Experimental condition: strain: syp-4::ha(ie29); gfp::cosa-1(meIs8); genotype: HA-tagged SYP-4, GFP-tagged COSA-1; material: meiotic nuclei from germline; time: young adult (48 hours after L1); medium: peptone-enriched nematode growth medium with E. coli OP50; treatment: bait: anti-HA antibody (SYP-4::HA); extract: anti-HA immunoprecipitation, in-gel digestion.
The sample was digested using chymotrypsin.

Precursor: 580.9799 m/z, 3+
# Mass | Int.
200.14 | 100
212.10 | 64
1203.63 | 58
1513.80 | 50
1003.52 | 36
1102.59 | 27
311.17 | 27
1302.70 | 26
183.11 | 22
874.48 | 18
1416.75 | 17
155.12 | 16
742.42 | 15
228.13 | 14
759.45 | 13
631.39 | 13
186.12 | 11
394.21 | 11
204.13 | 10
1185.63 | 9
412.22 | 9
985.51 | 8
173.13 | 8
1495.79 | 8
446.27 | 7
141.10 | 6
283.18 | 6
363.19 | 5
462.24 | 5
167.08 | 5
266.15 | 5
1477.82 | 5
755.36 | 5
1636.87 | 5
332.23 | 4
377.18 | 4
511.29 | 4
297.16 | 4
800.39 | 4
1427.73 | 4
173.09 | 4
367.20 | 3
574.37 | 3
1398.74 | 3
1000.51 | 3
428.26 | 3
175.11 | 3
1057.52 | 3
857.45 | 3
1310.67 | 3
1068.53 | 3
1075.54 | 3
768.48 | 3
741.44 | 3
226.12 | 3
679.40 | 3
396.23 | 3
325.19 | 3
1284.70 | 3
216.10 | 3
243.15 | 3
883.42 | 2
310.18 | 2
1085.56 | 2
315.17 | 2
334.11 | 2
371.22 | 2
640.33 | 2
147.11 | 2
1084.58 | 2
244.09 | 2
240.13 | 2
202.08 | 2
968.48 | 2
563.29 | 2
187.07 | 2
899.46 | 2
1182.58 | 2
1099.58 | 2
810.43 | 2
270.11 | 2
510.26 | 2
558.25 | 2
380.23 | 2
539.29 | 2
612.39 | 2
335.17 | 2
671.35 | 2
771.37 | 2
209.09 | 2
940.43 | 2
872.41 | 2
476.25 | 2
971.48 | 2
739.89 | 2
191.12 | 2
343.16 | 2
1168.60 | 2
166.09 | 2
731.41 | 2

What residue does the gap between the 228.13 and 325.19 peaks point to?
Gap: 97.06 | Match: proline (P) | Residue mass: 97.05

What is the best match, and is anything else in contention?
NLPNVTVEDQGKNKGK, 99%

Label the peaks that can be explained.
200.14 -> a(2), 212.10 -> internal-PN, 1203.63 -> y(11), 1513.80 -> y(14), 1003.52 -> y(9), 1102.59 -> y(10), 311.17 -> internal-PNV, 1302.70 -> y(12), 874.48 -> y(8), 1416.75 -> y(13), 742.42 -> y(7)-17, 228.13 -> b(2), 759.45 -> y(7), 631.39 -> y(6), 186.12 -> y(2)-18, 204.13 -> y(2), 1185.63 -> y(11)-18, 412.22 -> internal-PNVT, 985.51 -> y(9)-18, 1495.79 -> y(14)-18, 446.27 -> y(4), 332.23 -> y(3), 511.29 -> internal-PNVTV, 297.16 -> internal-NVT-18, 574.37 -> y(5), 1398.74 -> y(13)-18, 428.26 -> y(4)-18, 857.45 -> y(8)-17, 325.19 -> b(3), 1284.70 -> y(12)-18, 216.10 -> internal-DQ-28, 243.15 -> internal-KN, 1085.56 -> y(10)-17, 315.17 -> internal-NVT, 640.33 -> internal-PNVTVE, 147.11 -> y(1), 1084.58 -> y(10)-18, 244.09 -> internal-DQ, 380.23 -> y(7)^2